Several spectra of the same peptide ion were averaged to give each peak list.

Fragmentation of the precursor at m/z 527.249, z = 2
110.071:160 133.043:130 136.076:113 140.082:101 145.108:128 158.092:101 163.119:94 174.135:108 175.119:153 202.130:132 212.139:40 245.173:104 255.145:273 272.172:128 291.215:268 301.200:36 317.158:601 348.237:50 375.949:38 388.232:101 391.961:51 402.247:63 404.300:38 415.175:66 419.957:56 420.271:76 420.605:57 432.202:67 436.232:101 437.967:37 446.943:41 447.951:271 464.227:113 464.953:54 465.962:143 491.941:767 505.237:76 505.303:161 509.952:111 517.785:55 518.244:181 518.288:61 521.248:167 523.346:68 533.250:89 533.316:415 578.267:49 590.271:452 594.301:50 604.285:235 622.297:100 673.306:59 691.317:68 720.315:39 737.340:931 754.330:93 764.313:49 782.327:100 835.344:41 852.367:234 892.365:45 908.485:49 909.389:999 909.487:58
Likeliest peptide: (itraq4)-GDFGTC(cam)PR (firm)
PTMs: an iTRAQ 4-plex tag on the N-terminus and carbamidomethylation on C6
Monoisotopic mass: 1052.4831 Da
Stretches of unproven order: none
Assigned peaks:
Imm-C(cam) 133.043
intact tag 145.108
y1-NH3 158.092
a1 174.135
y1 175.119
b1 202.130
y2-NH3 255.145
y2 272.172
b2 317.158
y3-NH3 415.175
y3 432.202
a3 436.232
b3 464.227
precursor-H2O++ 518.244
b4 521.248
y4 533.250
y5 590.271
a5 594.301
b5-H2O 604.285
b5 622.297
y6-NH3 720.315
y6 737.340
a6 754.330
b6-H2O 764.313
b6 782.327
y7-NH3 835.344
y7 852.367

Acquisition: Taxon: Plasmodium falciparum. These are HCD spectra.